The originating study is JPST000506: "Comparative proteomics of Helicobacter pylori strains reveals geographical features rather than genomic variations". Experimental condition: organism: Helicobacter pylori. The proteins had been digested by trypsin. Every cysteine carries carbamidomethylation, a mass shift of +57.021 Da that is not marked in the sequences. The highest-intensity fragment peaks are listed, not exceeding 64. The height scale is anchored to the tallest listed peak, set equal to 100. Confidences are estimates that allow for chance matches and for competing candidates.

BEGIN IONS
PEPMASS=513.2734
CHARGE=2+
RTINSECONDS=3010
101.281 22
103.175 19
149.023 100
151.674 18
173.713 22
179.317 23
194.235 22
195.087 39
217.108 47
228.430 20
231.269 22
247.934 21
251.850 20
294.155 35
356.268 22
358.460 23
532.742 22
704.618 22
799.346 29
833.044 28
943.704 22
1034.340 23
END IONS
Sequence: GHVVEQASAK
Estimated confidence: weak
Fragment annotation:
* 195.087 = b2
* 294.155 = b3